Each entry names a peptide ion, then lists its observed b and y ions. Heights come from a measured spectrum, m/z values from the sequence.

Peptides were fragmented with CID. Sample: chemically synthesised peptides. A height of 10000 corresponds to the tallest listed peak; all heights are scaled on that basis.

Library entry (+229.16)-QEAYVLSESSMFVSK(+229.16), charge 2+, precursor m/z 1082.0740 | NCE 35
(358.23, 1300) = b1
(376.28, 1400) = y1
(463.31, 3899) = y2
(487.27, 4099) = b2
(558.31, 4399) = b3
(562.38, 2100) = y3
(572.30, 100) = y8++
(709.44, 2600) = y4
(721.37, 8901) = b4
(721.89, 3201) = y11++
(803.42, 200) = y12++
(820.44, 10000) = b5
(838.94, 100) = y13++
(840.49, 1600) = y5
(927.52, 2500) = y6
(933.52, 7002) = b6
(1014.55, 5400) = y7
(1020.56, 2200) = b7
(1143.59, 2500) = y8
(1149.60, 2000) = b8
(1230.62, 7700) = y9
(1236.63, 1400) = b9
(1323.66, 600) = b10
(1343.71, 6899) = y10
(1442.78, 3201) = y11
(1454.70, 500) = b11
(1601.77, 1400) = b12
(1605.84, 2000) = y12
(1676.88, 1500) = y13
(1700.84, 1300) = b13
(1787.87, 600) = b14
(1805.92, 1000) = y14

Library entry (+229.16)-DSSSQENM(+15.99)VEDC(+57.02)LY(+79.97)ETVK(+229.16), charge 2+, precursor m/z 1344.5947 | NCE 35
(376.28, 1538) = y1
(432.23, 769) = b2
(475.34, 1208) = y2
(519.26, 769) = b3
(576.39, 8900) = y3
(606.29, 1648) = b4
(705.43, 3297) = y4
(733.33, 220) = y9++
(734.35, 4284) = b5
(782.86, 769) = y10++
(856.38, 549) = y11++
(863.39, 8348) = b6
(913.40, 440) = y12++
(948.46, 3737) = y5
(977.44, 4944) = b7
(1041.95, 659) = y14++
(1061.55, 2747) = y6
(1085.47, 1868) = y15++
(1124.47, 3737) = b8
(1128.98, 1318) = y16++
(1172.50, 1978) = y17++
(1221.58, 7800) = y7
(1223.54, 5384) = b9
(1336.61, 769) = y8
(1352.58, 879) = b10
(1465.65, 2527) = y9
(1467.61, 10000) = b11
(1564.72, 2747) = y10
(1627.64, 1758) = b12
(1711.75, 1318) = y11
(1740.73, 879) = b13
(1825.80, 2307) = y12
(1954.84, 440) = y13
(1983.76, 1428) = b14

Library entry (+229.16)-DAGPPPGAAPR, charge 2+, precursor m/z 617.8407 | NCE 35
(175.12, 400) = y1
(272.17, 2200) = y2
(284.66, 200) = y6++
(333.19, 600) = y7++
(343.21, 1000) = y3
(345.20, 9102) = b1
(381.72, 500) = y8++
(410.23, 200) = y9++
(414.25, 1600) = y4
(416.23, 4299) = b2
(445.75, 600) = y10++
(471.27, 600) = y5
(473.26, 7700) = b3
(568.32, 2000) = y6
(570.31, 7500) = b4
(665.37, 5298) = y7
(667.36, 1801) = b5
(762.43, 6401) = y8
(764.41, 1600) = b6
(819.45, 7100) = y9
(821.44, 3999) = b7
(890.48, 10000) = y10
(892.47, 4800) = b8
(963.51, 6899) = b9
(1060.56, 800) = b10

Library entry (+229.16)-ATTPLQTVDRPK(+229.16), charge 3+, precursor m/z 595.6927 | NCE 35
(188.64, 179) = y1++
(237.17, 357) = y2++
(301.21, 1250) = b1
(315.22, 10000) = y3++
(372.73, 179) = y4++
(376.28, 2322) = y1
(402.26, 893) = b2
(422.27, 536) = y5++
(472.79, 1608) = y6++
(473.33, 8213) = y2
(503.30, 3750) = b3
(536.82, 179) = y7++
(629.43, 1608) = y3
(641.89, 3215) = y9++
(656.87, 3750) = b10++
(705.40, 714) = b11++
(713.44, 2678) = b5
(742.94, 3035) = y11++
(744.46, 536) = y4
(841.50, 1250) = b6
(843.52, 357) = y5
(942.55, 714) = b7
(944.57, 714) = y6
(1041.61, 357) = b8
(1072.63, 179) = y7
(1156.64, 4285) = b9
(1282.77, 536) = y9

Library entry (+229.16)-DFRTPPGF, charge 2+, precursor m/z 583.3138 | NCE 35
(223.11, 200) = y2
(320.16, 2600) = y3
(345.20, 6099) = b1
(375.21, 600) = b4++
(417.21, 10000) = y4
(423.74, 200) = b5++
(472.26, 700) = b6++
(492.27, 1100) = b2
(500.77, 1700) = b7++
(518.26, 700) = y5
(648.37, 1801) = b3
(674.36, 800) = y6
(749.41, 1500) = b4
(821.43, 7700) = y7
(1000.54, 100) = b7

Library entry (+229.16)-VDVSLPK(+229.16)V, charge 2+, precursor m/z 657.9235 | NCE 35
(329.24, 1600) = b1
(444.27, 9502) = b2
(475.34, 400) = y2
(543.33, 2400) = b3
(572.40, 10000) = y3
(599.38, 5000) = b7++
(630.37, 2800) = b4
(685.48, 1600) = y4
(743.45, 4600) = b5
(772.51, 4199) = y5
(871.58, 6899) = y6
(986.61, 3301) = y7

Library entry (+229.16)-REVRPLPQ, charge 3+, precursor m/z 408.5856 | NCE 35
(147.08, 1334) = y1
(193.64, 1667) = b1++
(244.13, 10000) = y2
(258.16, 2000) = b2++
(307.69, 667) = b3++
(355.22, 667) = y6++
(357.21, 667) = y3
(385.75, 3334) = b4++
(386.27, 2334) = b1
(434.27, 1000) = b5++
(454.27, 667) = y4
(490.81, 4334) = b6++
(515.31, 333) = b2
(539.34, 1334) = b7++
(709.44, 1667) = y6
(838.48, 667) = y7

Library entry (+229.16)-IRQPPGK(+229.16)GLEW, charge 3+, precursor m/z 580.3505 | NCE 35
(205.10, 909) = y1
(250.18, 4545) = b2++
(314.21, 5000) = b3++
(334.14, 909) = y2
(343.25, 1819) = b1
(362.74, 909) = b4++
(411.26, 1364) = b5++
(439.77, 909) = b6++
(447.22, 1364) = y3
(459.77, 3638) = y6++
(499.36, 3183) = b2
(504.25, 1819) = y4
(508.29, 1819) = y7++
(556.82, 10000) = y8++
(618.40, 909) = b7++
(627.41, 1819) = b3
(646.91, 1819) = b8++
(698.90, 4545) = y10++
(703.46, 4093) = b9++
(724.47, 455) = b4
(767.98, 7275) = b10++
(861.50, 455) = y5
(918.52, 1819) = y6
(1015.58, 1364) = y7
(1112.63, 4545) = y8

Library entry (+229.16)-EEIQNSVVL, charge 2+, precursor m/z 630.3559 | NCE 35
(231.17, 3334) = y2
(601.34, 953) = b3
(930.47, 476) = b6
(1029.54, 10000) = b7

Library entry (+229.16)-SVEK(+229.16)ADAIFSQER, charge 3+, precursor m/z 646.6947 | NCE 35
(317.20, 400) = b1
(416.27, 200) = b2
(432.22, 100) = y3
(451.79, 700) = b4++
(487.31, 700) = b5++
(519.25, 400) = y4
(545.31, 10000) = b3
(580.34, 1200) = b7++
(636.88, 2700) = b8++
(666.32, 700) = y5
(697.39, 1500) = y10++
(710.42, 1500) = b9++
(753.93, 1100) = b10++
(761.91, 1000) = y11++
(779.40, 300) = y6
(811.44, 1000) = y12++
(817.96, 400) = b11++
(850.44, 5098) = y7
(882.48, 4099) = b12++
(965.47, 300) = y8
(1036.51, 200) = y9

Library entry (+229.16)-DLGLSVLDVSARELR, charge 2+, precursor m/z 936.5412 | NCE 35
(288.20, 500) = y2
(345.20, 300) = b1
(415.75, 200) = y7++
(458.28, 200) = b2
(473.26, 200) = y8++
(515.30, 200) = b3
(573.35, 100) = y4
(628.39, 300) = b4
(644.38, 200) = y5
(679.39, 200) = y12++
(707.90, 200) = y13++
(715.42, 500) = b5
(728.42, 100) = b12++
(731.42, 200) = y6
(764.45, 10000) = y14++
(792.94, 100) = b13++
(814.49, 500) = b6
(830.48, 4700) = y7
(849.49, 600) = b14++
(945.51, 200) = y8
(1042.60, 4299) = b8
(1058.60, 200) = y9
(1141.67, 300) = b9
(1228.70, 300) = b10
(1299.74, 100) = b11
(1414.80, 200) = y13
(1455.84, 100) = b12
(1527.89, 200) = y14
(1584.88, 1100) = b13
(1697.96, 400) = b14

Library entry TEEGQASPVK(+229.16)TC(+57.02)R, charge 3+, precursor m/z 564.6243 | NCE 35
(231.10, 1000) = b2
(335.15, 100) = y2
(360.14, 400) = b3
(397.23, 300) = y4++
(417.16, 100) = b4
(436.20, 200) = y3
(495.29, 2500) = y6++
(538.81, 3301) = y7++
(545.22, 400) = b5
(574.33, 3301) = y8++
(616.26, 400) = b6
(628.84, 200) = b10++
(638.36, 900) = y9++
(666.87, 4500) = y10++
(679.36, 100) = b11++
(703.29, 200) = b7
(731.39, 10000) = y11++
(795.91, 200) = y12++

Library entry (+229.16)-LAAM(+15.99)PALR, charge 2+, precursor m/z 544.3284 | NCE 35
(175.12, 4800) = y1
(228.65, 400) = y4++
(288.20, 700) = y2
(302.17, 100) = y5++
(343.25, 9902) = b1
(359.24, 1100) = y3
(414.29, 5400) = b2
(456.29, 4299) = y4
(485.33, 4800) = b3
(603.33, 1200) = y5
(632.36, 10000) = b4
(674.37, 3601) = y6
(729.42, 1000) = b5
(745.40, 10000) = y7
(800.45, 3601) = b6
(913.54, 6699) = b7